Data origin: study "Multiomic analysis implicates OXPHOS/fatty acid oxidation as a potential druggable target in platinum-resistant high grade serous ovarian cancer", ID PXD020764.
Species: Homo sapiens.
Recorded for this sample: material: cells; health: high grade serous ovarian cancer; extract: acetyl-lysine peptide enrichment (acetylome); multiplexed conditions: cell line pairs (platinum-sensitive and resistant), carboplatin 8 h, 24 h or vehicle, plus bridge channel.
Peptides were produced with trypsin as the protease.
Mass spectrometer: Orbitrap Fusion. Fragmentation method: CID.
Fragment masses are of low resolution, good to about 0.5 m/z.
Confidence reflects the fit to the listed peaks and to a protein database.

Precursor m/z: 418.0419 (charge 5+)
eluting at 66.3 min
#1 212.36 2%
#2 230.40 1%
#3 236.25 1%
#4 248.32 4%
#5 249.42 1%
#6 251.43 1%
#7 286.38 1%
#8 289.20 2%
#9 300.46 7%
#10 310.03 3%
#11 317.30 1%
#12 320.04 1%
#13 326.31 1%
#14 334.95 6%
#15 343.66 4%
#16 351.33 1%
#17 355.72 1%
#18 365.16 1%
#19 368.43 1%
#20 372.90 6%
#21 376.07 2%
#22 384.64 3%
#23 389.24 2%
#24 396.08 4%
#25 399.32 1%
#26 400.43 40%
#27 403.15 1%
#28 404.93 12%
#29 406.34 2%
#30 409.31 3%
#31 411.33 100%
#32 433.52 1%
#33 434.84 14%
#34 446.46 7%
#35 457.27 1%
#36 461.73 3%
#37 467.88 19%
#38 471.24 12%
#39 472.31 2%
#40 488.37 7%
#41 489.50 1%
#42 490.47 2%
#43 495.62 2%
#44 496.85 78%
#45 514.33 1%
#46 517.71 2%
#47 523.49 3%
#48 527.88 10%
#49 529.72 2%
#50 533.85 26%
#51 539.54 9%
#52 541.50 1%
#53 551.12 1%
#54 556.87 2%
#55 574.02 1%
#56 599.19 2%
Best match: (tmt)-LGAQSVYHLHIHVLGGR
Confidence in the match: outside chance, 35%
Precursor neutral mass: 2085.173 Da
Fragment assignments:
289.20,y3
400.43,b2
434.84,y11 3+
467.88,y12 3+
471.24,b3
472.31,b3 M+1
496.85,y13 3+
539.54,y14 3+